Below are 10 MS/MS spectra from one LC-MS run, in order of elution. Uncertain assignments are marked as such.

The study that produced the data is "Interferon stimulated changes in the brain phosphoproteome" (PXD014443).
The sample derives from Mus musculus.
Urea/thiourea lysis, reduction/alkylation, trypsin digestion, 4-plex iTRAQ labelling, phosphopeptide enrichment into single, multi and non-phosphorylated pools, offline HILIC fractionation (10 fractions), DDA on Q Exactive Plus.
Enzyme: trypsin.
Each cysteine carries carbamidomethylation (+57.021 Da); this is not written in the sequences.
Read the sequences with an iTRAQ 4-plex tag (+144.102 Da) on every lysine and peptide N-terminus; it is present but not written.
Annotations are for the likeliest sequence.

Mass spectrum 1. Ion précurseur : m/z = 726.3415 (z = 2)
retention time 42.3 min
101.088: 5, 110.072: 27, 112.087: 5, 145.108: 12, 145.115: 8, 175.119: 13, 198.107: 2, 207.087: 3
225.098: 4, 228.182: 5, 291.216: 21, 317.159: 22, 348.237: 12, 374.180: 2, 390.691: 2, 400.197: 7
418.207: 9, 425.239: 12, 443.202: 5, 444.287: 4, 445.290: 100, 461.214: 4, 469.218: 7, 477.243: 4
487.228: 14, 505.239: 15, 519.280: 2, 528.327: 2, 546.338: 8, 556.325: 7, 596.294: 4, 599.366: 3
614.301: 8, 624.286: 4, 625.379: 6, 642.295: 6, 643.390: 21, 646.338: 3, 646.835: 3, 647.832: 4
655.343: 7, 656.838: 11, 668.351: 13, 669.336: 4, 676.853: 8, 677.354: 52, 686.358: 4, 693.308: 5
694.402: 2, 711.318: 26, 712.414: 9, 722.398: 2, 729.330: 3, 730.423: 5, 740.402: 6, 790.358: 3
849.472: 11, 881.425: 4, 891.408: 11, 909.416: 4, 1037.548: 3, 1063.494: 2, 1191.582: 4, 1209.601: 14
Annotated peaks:
- 445.290: y3+
- 677.354: p-H3PO4++
- 110.072: imm(H)
- 711.318: b6-H3PO4+
- 317.159: b2+
- 291.216: y1+
- 643.390: y5+
- 505.239: b4+
- 487.228: b4-H2O+
- 425.239: y7-H3PO4++
- 348.237: y2+
- 145.108: intact tag
- 849.472: y7-H3PO4+
- 712.414: y6-H3PO4+
- 418.207: b3+
- 546.338: y4+
- 614.301: a5+
- 400.197: b3-H2O+
- 625.379: y5-H2O+
- 642.295: b5+
- 909.416: b8-H3PO4+
- 477.243: a4+
- 624.286: b5-H2O+
- 225.098: SH internal
- 1037.548: y9-H3PO4+
- 207.087: SH-H2O internal
- 1063.494: b10-H3PO4+
- 519.280: y9-H3PO4++
- 528.327: y4-H2O+
Match: GDTSHS(ph)PTPGK, 0.99
Elemental formula: C52[13C]6H95N16[15N]2O23P | Mass error: -0.9 ppm | Intensity explained: 69% | Protein: CTTNBP2 N-terminal-like protein (Cttnbp2nl, Q99LJ0)

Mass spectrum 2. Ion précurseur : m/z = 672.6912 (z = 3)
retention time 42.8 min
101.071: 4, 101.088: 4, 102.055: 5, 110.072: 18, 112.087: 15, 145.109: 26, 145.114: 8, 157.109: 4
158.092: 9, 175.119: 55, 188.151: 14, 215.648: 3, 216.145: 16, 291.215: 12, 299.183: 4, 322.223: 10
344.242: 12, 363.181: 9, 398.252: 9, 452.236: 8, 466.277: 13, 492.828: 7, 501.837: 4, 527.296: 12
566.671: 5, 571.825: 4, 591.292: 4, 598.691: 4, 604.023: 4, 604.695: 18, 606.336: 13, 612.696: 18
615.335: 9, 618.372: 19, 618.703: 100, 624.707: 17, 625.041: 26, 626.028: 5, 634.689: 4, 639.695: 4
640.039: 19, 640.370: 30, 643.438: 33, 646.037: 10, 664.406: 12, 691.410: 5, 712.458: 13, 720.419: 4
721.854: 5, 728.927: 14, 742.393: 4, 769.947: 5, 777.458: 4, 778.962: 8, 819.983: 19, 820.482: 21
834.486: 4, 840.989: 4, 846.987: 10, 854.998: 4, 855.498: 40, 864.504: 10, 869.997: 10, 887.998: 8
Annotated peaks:
- 175.119: y1+
- 643.438: y4+
- 640.370: p-H3PO4+++ 13C
- 145.109: intact tag
- 640.039: p-H3PO4+++
- 216.145: b1+
- 112.087: imm(R-NH3)
- 728.927: y10-H3PO4++
- 188.151: a1+
- 712.458: y5-H3PO4+
- 664.406: y9-H3PO4++
- 527.296: b4-CH4SO+
- 322.223: y4++
- 363.181: b2+
- 398.252: b3-CH4SO+
- 158.092: y1-NH3+
- 492.828: y6-H3PO4++
- 102.055: imm(E)
- 157.109: y1-H2O+
- 299.183: b2-CH4SO+
- 591.292: b4+
- 101.071: imm(Q)
- 215.648: y2-NH3++
Match: AM(ox)VESQQKS(ph)PVKR, 0.95
Elemental formula: C74[13C]9H147N23[15N]3O27PS | Mass error: -4.1 ppm | Intensity explained: 40% | Protein: Dystonin (Dst, Q91ZU6)

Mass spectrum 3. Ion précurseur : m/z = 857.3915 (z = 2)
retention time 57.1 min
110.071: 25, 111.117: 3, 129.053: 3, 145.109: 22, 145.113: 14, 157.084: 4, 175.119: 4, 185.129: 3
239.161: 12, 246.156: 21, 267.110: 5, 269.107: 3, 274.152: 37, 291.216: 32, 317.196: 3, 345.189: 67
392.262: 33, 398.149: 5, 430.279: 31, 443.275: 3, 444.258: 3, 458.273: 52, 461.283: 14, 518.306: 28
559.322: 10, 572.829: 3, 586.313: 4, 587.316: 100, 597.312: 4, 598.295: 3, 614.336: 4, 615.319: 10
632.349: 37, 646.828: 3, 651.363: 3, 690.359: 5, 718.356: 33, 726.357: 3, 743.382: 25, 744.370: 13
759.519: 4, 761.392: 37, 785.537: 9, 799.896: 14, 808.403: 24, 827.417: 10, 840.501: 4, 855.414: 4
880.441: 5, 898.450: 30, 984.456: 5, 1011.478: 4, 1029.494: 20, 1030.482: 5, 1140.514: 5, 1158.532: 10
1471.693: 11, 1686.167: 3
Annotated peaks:
- 587.316: b4+
- 345.189: b2+
- 458.273: b3+
- 274.152: b1+
- 761.392: y6-H3PO4+
- 632.349: y5-H3PO4+
- 392.262: y2+
- 718.356: b5+
- 291.216: y1+
- 430.279: a3+
- 898.450: y7-H3PO4+
- 518.306: y4-H3PO4+
- 110.071: imm(H)
- 808.403: p-H3PO4++
- 145.109: intact tag
- 246.156: a1+
- 1029.494: y8-H3PO4+
- 461.283: y3-H3PO4+
- 559.322: a4+
- 827.417: a6+
- 1158.532: y9-H3PO4+
- 690.359: a5+
- 398.149: EMH internal
- 984.456: b7+
- 267.110: HE internal
- 855.414: b6+
- 185.129: AI internal
- 269.107: MH internal
- 317.196: a2+
Match: EAIEMHENGS(ph)TK, 0.98
Elemental formula: C62[13C]6H113N18[15N]2O27PS | Mass error: +0.0 ppm | Intensity explained: 79% | Protein: Protein HEG homolog 1 (Heg1, E9Q7X6)

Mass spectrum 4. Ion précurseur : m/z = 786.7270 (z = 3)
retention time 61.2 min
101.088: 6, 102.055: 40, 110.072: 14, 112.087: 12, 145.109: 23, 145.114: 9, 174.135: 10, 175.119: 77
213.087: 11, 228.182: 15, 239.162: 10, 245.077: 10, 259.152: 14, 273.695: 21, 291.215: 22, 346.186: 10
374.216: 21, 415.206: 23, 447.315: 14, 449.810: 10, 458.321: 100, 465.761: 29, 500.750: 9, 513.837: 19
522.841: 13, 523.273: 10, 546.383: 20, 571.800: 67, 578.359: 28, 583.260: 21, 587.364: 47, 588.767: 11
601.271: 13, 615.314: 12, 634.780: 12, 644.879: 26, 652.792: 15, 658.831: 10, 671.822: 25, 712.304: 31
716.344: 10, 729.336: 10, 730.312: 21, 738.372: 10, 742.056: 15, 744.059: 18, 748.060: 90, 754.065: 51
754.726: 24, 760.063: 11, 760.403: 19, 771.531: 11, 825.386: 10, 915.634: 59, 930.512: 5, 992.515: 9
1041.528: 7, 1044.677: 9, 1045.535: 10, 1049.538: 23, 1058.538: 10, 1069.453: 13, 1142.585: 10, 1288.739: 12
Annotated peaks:
- 458.321: y5++
- 175.119: y1+
- 915.634: y5+
- 754.065: p-H3PO4+++
- 587.364: y7++
- 102.055: imm(E)
- 578.359: y7-H2O++
- 644.879: y8++
- 415.206: b4-H3PO4+
- 145.109: intact tag
- 730.312: b7-H3PO4+
- 513.837: y6-H2O++
- 447.315: y2+
- 259.152: b2+
- 601.271: b6-H3PO4+
- 522.841: y6++
- 112.087: imm(R-NH3)
- 1288.739: y8+
- 245.077: ED internal
- 346.186: b3+
- 174.135: a1+
- 449.810: y5-NH3++
- 1044.677: y6+
Match: GGSS(ph)GEELEDEEPVKKR, 0.95
Elemental formula: C87[13C]9H161N25[15N]3O38P | Mass error: +4.9 ppm | Intensity explained: 47% | Protein: Hepatoma-derived growth factor-related protein 2 (Hdgfl2, Q3UMU9)

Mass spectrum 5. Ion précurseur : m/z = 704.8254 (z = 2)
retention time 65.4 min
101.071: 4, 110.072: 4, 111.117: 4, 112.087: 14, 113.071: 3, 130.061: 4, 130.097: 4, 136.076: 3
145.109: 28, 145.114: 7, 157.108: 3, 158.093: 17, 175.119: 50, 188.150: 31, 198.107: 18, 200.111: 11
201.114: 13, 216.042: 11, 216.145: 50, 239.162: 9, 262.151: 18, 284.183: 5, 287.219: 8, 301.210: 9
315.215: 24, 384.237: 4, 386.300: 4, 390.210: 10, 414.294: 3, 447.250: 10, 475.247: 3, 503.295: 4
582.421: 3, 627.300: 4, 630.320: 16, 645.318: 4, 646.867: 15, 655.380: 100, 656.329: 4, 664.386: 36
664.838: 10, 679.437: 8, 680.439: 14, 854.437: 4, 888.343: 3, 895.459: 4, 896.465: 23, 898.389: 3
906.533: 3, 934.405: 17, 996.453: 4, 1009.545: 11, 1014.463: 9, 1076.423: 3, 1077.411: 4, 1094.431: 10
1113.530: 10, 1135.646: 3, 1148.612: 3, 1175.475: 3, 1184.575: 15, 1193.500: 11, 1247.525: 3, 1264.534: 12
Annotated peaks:
- 216.145: b1+
- 175.119: y1+
- 188.150: a1+
- 145.109: intact tag
- 315.215: b2+
- 262.151: y2+
- 158.093: y1-NH3+
- 934.405: y7+
- 112.087: imm(R-NH3)
- 1193.500: y9+
- 216.042: imm(Y(ph))
- 1094.431: y8+
- 390.210: y3+
- 447.250: a3+
- 287.219: a2+
- 1077.411: y8-NH3+
- 101.071: imm(Q)
- 645.318: b5-H2O+
- 503.295: y4+
- 475.247: b3+
- 888.343: b6-H2O+
- 157.108: y1-H2O+
- 136.076: imm(Y)
- 1076.423: y8-H2O+
Match: AVCSTY(ph)LQSR, 0.90
Elemental formula: C53[13C]3H94N16[15N]O21PS | Mass error: +1.6 ppm | Intensity explained: 45%

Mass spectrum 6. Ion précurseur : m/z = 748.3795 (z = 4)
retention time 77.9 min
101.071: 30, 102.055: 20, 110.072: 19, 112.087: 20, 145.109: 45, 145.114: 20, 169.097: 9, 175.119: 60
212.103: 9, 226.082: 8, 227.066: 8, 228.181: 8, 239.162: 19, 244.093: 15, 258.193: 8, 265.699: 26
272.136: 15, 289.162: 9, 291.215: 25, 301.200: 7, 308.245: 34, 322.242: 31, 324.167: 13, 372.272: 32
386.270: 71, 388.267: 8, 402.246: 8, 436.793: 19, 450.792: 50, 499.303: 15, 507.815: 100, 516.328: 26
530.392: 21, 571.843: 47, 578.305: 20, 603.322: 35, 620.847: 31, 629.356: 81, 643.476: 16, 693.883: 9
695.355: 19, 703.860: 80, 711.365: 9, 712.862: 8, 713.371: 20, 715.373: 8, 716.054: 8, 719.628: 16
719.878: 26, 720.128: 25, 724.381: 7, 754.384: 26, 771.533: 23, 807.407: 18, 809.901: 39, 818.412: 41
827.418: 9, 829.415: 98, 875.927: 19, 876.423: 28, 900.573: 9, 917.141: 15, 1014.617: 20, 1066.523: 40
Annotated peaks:
- 507.815: b6++
- 829.415: y7+
- 629.356: b8++
- 703.860: y13-H3PO4++
- 386.270: b4++
- 175.119: y1+
- 450.792: b5++
- 571.843: b7++
- 145.109: intact tag
- 818.412: y15-H3PO4++
- 1066.523: y10-H3PO4+
- 603.322: y5+
- 322.242: b3++
- 620.847: b8-NH3++
- 101.071: imm(Q)
- 876.423: y16-H3PO4++ 13C
- 754.384: y14-H3PO4++
- 265.699: b2++
- 771.533: b4+
- 530.392: b2+
- 112.087: imm(R-NH3)
- 1014.617: b6+
- 102.055: imm(E)
- 875.927: y16-H3PO4++
- 643.476: b3+
- 499.303: b6-NH3++
- 244.093: EN internal
- 272.136: y2-NH3+
- 289.162: y2+
- 900.573: b5+
- 169.097: PA internal
- 258.193: b1+
- 226.082: EN-H2O internal
- 402.246: y3+
Match: LKLQENQDQTPSRPAS(ph)PESNLNR, 0.99
Elemental formula: C116[13C]6H205N38[15N]2O45P | Mass error: +0.9 ppm | Intensity explained: 70% | Protein: SHC-transforming protein 4 (Shc4, Q6S5L9)

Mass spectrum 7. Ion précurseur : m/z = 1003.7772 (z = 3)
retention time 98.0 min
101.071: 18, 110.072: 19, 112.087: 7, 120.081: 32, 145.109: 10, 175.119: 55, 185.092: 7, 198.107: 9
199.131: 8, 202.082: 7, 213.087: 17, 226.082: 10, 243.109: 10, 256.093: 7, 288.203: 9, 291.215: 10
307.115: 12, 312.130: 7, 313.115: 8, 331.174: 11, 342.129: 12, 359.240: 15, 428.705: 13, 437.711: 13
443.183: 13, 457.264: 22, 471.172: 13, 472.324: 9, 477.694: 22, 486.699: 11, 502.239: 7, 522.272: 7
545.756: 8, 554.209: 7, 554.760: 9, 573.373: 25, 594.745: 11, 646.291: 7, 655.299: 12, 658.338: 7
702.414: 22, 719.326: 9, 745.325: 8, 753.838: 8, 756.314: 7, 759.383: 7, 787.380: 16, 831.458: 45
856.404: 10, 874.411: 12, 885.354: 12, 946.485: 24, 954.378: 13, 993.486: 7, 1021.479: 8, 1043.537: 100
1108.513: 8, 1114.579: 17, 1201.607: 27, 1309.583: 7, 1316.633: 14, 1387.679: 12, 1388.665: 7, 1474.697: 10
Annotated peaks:
- 1043.537: y9+
- 175.119: y1+
- 831.458: y7+
- 120.081: imm(F)
- 1201.607: y11+
- 573.373: y5+
- 946.485: y8+
- 702.414: y6+
- 457.264: b3-H3PO4+
- 477.694: b7-H2O++
- 101.071: imm(Q)
- 213.087: PD internal
- 1114.579: y10+
- 787.380: b6-H3PO4+
- 359.240: y3+
- 1316.633: y12+
- 954.378: b7-H2O+
- 437.711: b7-H3PO4++
- 471.172: PDEE internal
- 443.183: b6++
- 1387.679: y13+
- 342.129: PDE internal
- 874.411: b7-H3PO4+
- 655.299: b11-H3PO4++
- 885.354: b6+
- 486.699: b7++
- 594.745: b9-H2O++
- 1474.697: y14+
- 243.109: NQ internal
- 145.109: intact tag
- 472.324: y4+
- 554.760: b9-H3PO4++
- 719.326: b12-H3PO4++
- 288.203: y2+
- 1021.479: b8-H3PO4+
- 1108.513: b9-H3PO4+
- 522.272: y9++
- 658.338: b5-H3PO4+
- 202.082: SN internal
- 112.087: imm(R-NH3)
- 185.092: PD-CO internal
- 756.314: b5+
- 1309.583: b11-H3PO4+
Match: RSS(ph)SNESFSSNQSADSAPDEETLALR, 0.50 or RS(ph)SSNESFSSNQSADSAPDEETLALR, 0.35 or RSSS(ph)NESFSSNQSADSAPDEETLALR, 0.10

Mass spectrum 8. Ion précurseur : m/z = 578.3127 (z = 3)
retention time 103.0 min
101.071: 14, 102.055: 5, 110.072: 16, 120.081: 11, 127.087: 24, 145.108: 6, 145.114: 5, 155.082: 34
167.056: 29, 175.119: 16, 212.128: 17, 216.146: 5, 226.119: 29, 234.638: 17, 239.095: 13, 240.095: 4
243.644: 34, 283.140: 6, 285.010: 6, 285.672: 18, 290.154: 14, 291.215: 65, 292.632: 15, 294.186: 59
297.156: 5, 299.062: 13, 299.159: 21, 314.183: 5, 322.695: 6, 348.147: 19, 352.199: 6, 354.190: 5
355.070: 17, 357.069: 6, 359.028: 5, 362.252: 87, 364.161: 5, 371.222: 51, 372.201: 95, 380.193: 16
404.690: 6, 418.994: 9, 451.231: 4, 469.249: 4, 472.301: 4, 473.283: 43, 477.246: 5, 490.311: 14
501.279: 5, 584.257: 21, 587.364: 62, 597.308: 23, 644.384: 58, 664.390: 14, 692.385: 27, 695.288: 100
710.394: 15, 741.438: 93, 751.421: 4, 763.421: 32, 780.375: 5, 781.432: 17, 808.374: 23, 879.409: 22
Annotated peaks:
- 695.288: b5+
- 372.201: b3-H3PO4+
- 741.438: y6+
- 362.252: y2+
- 291.215: y1+
- 587.364: y4+
- 294.186: y4++
- 644.384: y5+
- 371.222: y6++
- 473.283: y3-NH3+
- 155.082: PG internal
- 226.119: PQ internal
- 127.087: PG-CO internal
- 808.374: b6+
- 597.308: b5-H3PO4+
- 879.409: b7+
- 285.672: y4-NH3++
- 781.432: b7-H3PO4+
- 380.193: PGPQ internal
- 710.394: b6-H3PO4+
- 101.071: imm(Q)
- 490.311: y3+
- 283.140: GPQ internal
- 322.695: y5++
- 145.108: intact tag
- 216.146: b1+
- 297.156: PQA internal
- 314.183: y5-NH3++
- 780.375: a6+
- 472.301: y3-H2O+
- 451.231: PGPQA internal
- 469.249: b4-H3PO4+
Match: ASS(ph)PQLALPGPQAK, 0.85 or AS(ph)SPQLALPGPQAK, 0.15
Elemental formula: C68[13C]6H126N19[15N]2O24P | Mass error: -0.1 ppm | Intensity explained: 71% | Protein: Enkurin domain-containing protein 1 (Enkd1, Q7TSV9)

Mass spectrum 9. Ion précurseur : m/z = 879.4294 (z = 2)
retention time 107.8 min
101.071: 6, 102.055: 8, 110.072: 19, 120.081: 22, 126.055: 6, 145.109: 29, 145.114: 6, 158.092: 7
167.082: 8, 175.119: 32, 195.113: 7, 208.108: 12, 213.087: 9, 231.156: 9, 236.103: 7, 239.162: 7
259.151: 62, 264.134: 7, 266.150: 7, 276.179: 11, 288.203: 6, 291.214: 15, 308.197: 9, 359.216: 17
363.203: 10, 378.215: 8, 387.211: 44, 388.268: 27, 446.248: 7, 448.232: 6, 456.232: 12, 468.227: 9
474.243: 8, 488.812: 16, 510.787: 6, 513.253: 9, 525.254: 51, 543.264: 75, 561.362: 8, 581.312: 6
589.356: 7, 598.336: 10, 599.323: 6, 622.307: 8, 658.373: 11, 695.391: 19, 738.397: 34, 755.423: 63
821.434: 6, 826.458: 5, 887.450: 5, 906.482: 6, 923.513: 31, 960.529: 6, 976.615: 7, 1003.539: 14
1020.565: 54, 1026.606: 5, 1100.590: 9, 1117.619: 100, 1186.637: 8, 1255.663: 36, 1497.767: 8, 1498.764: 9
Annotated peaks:
- 1117.619: y10+
- 543.264: b4-H3PO4+
- 755.423: y6+
- 259.151: b1+
- 1020.565: y9+
- 387.211: b2+
- 738.397: y6-NH3+
- 175.119: y1+
- 923.513: y8+
- 145.109: intact tag
- 359.216: a2+
- 1003.539: y9-NH3+
- 456.232: b3-H2O+
- 658.373: y5+
- 363.203: PPPA internal
- 468.227: PPLC internal
- 1100.590: y10-NH3+
- 308.197: PPL internal
- 231.156: a1+
- 1186.637: y11-H3PO4+
- 474.243: b3+
- 195.113: PP internal
- 446.248: a3+
- 266.150: PPA internal
- 158.092: y1-NH3+
- 448.232: y3+
- 510.787: y9++
- 288.203: y2+
- 101.071: imm(Q)
- 906.482: y8-NH3+
- 581.312: PPLCL internal
- 826.458: y7+
Match: NQSS(ph)PPPAPPLCLR, 0.98
Elemental formula: C70[13C]3H121N21[15N]O24PS | Mass error: -0.6 ppm | Intensity explained: 65% | Protein: WD repeat-containing protein 62 (Wdr62, Q3U3T8)

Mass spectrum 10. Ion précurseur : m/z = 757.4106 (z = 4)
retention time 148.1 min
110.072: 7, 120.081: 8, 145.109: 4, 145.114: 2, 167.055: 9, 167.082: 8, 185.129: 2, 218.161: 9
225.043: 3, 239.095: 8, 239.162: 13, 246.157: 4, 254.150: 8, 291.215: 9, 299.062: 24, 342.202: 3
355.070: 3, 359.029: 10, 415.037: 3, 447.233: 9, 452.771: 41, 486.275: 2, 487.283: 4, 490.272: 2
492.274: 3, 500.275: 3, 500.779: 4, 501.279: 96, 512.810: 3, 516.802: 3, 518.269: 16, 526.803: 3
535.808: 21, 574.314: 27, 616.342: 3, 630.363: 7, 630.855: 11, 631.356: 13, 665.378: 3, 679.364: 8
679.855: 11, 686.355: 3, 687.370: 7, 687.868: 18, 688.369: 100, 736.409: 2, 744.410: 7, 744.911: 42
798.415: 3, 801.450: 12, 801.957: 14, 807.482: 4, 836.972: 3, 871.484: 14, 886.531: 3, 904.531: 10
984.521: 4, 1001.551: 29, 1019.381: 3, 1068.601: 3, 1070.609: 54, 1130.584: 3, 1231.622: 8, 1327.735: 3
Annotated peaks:
- 688.369: b10++
- 1070.609: y9-H3PO4+
- 744.911: b11++
- 452.771: y7++
- 574.314: b8++
- 535.808: y9-H3PO4++
- 518.269: b4+
- 871.484: b14-H2O++
- 801.957: b12++ 13C
- 631.356: b5+
- 801.450: b12++
- 679.855: b10-NH3++
- 630.855: b9++
- 904.531: y7+
- 291.215: y1+
- 447.233: b3+
- 218.161: a1+
- 679.364: b10-H2O++
- 630.363: LEKD internal
- 145.109: intact tag
- 246.157: b1+
- 807.482: y6+
- 487.283: y8-H3PO4++
- 1327.735: y12-H3PO4+
- 1130.584: b8-NH3+
- 516.802: b7++
- 616.342: KDLD internal
- 836.972: b13++
- 342.202: LDL internal
- 886.531: y7-H2O+
- 490.272: a4+
- 185.129: AL internal
Match: TSNALEKDLDLLASVPS(ph)PSSVSRK, 0.99
Elemental formula: C119[13C]9H221N33[15N]3O45P | Mass error: +2.3 ppm | Intensity explained: 60% | Protein: Stromal membrane-associated protein 2 (Smap2, Q7TN29)